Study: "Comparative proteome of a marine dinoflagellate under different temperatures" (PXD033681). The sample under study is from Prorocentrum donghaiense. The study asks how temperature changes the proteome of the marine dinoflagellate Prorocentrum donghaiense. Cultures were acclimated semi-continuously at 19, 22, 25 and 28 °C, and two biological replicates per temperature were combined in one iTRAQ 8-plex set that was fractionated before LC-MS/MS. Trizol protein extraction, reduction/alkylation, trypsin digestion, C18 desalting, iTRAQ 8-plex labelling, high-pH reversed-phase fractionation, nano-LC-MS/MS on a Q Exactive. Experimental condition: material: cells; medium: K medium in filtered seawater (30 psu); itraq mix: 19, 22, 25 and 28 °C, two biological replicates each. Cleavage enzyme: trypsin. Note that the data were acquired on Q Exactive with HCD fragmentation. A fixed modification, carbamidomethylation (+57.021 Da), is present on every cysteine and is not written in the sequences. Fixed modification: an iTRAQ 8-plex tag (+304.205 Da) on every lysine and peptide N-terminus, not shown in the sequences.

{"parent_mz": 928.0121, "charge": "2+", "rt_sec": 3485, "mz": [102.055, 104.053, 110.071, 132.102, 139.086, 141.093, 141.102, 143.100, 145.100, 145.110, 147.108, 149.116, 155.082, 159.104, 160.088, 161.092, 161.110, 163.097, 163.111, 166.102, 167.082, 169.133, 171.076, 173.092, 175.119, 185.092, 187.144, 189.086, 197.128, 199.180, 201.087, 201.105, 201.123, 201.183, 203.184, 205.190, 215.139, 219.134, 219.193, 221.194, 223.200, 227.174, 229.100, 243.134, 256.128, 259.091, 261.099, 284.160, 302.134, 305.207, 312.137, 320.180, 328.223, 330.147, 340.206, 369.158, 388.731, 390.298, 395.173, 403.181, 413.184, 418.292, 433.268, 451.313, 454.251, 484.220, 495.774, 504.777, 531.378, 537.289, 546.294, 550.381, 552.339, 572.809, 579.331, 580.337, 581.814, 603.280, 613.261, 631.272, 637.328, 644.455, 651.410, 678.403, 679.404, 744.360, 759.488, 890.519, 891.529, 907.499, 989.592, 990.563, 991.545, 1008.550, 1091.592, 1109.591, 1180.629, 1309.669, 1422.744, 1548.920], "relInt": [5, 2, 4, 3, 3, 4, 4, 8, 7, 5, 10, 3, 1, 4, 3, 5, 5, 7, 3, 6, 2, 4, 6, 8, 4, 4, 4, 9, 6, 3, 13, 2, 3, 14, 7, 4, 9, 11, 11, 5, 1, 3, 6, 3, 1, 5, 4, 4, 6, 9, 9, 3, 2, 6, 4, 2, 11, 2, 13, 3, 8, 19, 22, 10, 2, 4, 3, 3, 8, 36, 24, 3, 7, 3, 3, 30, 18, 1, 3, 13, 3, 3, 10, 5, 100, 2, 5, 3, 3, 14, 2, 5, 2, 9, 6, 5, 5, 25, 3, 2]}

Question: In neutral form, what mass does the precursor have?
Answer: It comes to 1854.010 Da, via (m/z − 1.00728) × 2.

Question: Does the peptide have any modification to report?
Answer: Modifications to report: none.

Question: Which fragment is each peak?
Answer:
imm. E 102.055
imm. M 104.053
y1 132.102
y2-H2O 201.123
y2 219.134
int. TAE 302.134
int. PMT-H2O 312.137
y3 320.180
int. IIT 328.223
int. PMT 330.147
int. TTAE 403.181
b1 433.268
a2 552.339
b2 580.337
int. PMTTAE 631.272
a3 651.410
b3 679.404
b5 907.499
b6 1008.550
b7-H2O 1091.592
b7 1109.591
b8 1180.629
b9 1309.669
b10 1422.744

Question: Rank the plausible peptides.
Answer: QFVPMTTAEIITSL, 0.99

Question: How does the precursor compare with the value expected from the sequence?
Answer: The theoretical m/z is 928.0130, which gives an error of -1.0 ppm.